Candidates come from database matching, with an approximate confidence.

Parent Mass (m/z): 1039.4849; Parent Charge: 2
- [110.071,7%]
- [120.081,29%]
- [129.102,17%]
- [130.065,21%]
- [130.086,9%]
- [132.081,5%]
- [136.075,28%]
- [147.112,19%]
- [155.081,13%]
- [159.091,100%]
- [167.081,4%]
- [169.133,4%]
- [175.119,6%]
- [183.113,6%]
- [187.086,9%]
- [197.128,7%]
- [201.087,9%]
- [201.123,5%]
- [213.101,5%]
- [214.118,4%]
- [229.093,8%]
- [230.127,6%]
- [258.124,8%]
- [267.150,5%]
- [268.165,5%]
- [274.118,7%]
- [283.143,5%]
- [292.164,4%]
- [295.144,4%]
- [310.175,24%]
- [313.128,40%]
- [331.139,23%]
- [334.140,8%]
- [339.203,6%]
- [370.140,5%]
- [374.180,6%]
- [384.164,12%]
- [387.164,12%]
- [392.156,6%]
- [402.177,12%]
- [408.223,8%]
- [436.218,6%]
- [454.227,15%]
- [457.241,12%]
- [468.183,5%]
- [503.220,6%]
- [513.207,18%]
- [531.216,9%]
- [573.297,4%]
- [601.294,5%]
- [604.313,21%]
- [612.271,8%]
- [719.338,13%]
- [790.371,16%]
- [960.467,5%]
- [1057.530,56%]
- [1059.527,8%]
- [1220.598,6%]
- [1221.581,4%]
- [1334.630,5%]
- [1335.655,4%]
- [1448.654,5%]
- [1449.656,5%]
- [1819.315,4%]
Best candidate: GSWAEVNNYPGIADFFYK
Estimated confidence: 0.99
Close rivals: none
Mods: none | Formula: C99H132N22O28 | Calculated monoisotopic mass: 2076.9581 Da | Precursor error: -1.4 ppm | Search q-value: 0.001 | Peptide ends: one end was not made by the enzyme | Residues whose order the peaks leave open: G1-W3, V6-N7, G11-I12
Labelled peaks: immonium F (120.081), y1-H2O (129.102), y1-NH3 (130.086), immonium Y (136.075), y1 (147.112), internal PG (155.081), immonium W (159.091), internal AE (201.087), internal VN (214.118), internal NN (229.093), internal WA-CO (230.127), internal WA (258.124), internal FF-CO (267.150), internal PGI (268.165), internal SW (274.118), y2-H2O (292.164), internal FF (295.144), y2 (310.175), b3-H2O (313.128), b3 (331.139), internal ADF (334.140), internal PGIA (339.203), a4 (374.180), b4-H2O (384.164), internal WAE (387.164), internal NNY (392.156), b4 (402.177), internal PGIAD (454.227), y3 (457.241), a5 (503.220), b5-H2O (513.207), b5 (531.216), internal PGIADF (601.294), y4 (604.313), b6-H2O (612.271), y5 (719.338), y6 (790.371), y8 (960.467), y9 (1057.530), y10 (1220.598), y11 (1334.630)

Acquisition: Digestion: trypsin. Spectra from Q Exactive, fragmentation method HCD.